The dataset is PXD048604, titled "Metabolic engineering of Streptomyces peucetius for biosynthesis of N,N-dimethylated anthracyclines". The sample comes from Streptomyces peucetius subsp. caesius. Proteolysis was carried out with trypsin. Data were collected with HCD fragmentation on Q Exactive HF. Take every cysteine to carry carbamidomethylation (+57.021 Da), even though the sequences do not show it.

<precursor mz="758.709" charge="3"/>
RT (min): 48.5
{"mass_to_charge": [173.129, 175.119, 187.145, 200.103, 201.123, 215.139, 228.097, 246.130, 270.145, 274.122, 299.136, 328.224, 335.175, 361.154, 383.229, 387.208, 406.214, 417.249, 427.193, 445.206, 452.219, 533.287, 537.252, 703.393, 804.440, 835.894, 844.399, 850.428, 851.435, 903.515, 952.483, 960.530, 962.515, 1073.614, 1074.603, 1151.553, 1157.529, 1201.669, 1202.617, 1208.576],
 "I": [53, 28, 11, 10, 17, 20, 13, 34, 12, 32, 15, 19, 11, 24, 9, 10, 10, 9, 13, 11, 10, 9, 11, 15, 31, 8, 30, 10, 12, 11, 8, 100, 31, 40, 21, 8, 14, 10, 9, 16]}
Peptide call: TVCLIPSSAHGTNAASAVMAGMK [high]
Chemical formula: C94H160N28O31S3; Matched intensity: 25%; Bonds covered: 8 of 22; Taxon: Streptomyces peucetius; Order taken from the database: T1-V2, P6-H10, T12-V18, G21-K23
Peak annotations: 173.129 [a2+], 844.399 [y18++], 361.154 [b3+], 201.123 [b2+], 1208.576 [y13+], 537.252 [y5+], 335.175 [y3+], 406.214 [y4+], 387.208 [int(CLI)], 1151.553 [y12+]
Probably co-isolated: SGTAQIGVTGLAVMGR (2+, m/z 759.41): 175.119 [y1+], 445.206 [b5+], 533.287 [y5+], 703.393 [y7+], 804.440 [y8+], 960.530 [y10+], 1073.614 [y11+], 1201.669 [y12+]